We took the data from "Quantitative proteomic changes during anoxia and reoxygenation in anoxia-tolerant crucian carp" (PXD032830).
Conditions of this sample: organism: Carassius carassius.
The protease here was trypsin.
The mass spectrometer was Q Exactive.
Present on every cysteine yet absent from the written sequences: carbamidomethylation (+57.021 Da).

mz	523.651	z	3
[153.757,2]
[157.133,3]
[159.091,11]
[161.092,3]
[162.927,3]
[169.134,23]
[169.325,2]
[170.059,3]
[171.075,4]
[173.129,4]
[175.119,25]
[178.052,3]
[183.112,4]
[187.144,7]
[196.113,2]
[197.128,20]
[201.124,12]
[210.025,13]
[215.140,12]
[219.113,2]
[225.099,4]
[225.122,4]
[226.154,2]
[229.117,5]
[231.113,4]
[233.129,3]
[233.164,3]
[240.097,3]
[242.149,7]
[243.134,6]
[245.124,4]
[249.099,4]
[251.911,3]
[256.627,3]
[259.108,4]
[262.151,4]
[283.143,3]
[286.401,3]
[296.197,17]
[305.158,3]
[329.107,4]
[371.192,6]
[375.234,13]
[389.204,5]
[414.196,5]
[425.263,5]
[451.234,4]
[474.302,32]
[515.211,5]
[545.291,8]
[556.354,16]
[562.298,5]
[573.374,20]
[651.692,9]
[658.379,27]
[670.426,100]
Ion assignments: 175.119 (y1), 262.151 (y2), 375.234 (y3), 474.302 (y4), 573.374 (y5), 670.426 (y6), 545.291 (b5), 658.379 (b6), 245.124 (y2-NH3), 414.196 (b4-H2O), 169.134 (int(PV-CO)), 173.129 (int(IS-CO)), 183.112 (int(IS-H2O)), 197.128 (int(PV)), 201.124 (int(IS)), 215.140 (int(EL-CO)), 225.122 (int(EL-H2O)), 242.149 (int(LQ)), 243.134 (int(EL)), 296.197 (int(PVV))
Peptide call: SSKELLLQPVVISR (confidence 99%)
Matched intensity: 68%
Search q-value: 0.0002
Measured neutral mass: 1567.931 Da